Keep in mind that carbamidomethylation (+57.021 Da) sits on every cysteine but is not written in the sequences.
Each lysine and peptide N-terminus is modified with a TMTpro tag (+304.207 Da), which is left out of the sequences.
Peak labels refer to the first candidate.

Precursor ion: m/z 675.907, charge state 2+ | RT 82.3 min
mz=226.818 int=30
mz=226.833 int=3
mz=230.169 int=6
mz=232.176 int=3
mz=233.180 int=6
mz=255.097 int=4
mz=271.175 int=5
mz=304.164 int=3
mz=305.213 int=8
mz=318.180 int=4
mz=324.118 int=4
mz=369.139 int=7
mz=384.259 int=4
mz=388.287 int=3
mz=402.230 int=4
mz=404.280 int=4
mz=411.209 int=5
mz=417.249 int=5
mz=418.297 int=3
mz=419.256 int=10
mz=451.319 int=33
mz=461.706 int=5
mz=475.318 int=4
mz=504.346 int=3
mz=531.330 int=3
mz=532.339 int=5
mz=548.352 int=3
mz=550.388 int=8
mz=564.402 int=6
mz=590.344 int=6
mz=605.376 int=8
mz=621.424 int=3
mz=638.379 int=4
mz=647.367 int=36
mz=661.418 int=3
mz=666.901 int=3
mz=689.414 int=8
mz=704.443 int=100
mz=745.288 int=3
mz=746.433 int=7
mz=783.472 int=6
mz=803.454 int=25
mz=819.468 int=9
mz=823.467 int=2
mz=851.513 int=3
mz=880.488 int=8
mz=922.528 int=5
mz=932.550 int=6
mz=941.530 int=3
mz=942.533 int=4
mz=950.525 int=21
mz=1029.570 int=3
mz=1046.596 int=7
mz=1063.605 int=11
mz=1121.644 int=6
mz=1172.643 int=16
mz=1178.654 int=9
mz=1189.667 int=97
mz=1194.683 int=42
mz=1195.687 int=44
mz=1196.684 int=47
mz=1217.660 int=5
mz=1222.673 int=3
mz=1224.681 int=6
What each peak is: 548.352: y4, 605.376: y5, 704.443: y6, 819.468: y7, 932.550: y8, 419.256: b1, 532.339: b2, 647.367: b3, 746.433: b4, 803.454: b5, 950.525: b6, 1063.605: b7, 271.175: y2-NH3, 384.259: y3-NH3, 531.330: y4-NH3, 504.346: a2, 922.528: a6, 666.901: p-H2O++, 304.164: int VGF, 318.180: int GFL, 417.249: int VGFL, 305.213: whole tag
Putative peptide: NIDVGFLIR (prob. 0.99)
Modified residues: only the fixed ones; Calculated monoisotopic mass: 1349.7992 Da; From protein: Endonuclease/exonuclease/phosphatase domain-containing protein (Bd2555, Q6MK57); Location: 105-113; Order not fixed by the main ion series: I8-R9

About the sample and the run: The sample under study is from Bdellovibrio bacteriovorus HD100. Experimental condition: strain: HD100 and K-12 MG1655; material: cell pellet; genotype: wild type; medium: Ca/HEPES buffer. Protease used: trypsin. The mass spectrometer was Orbitrap Fusion Lumos.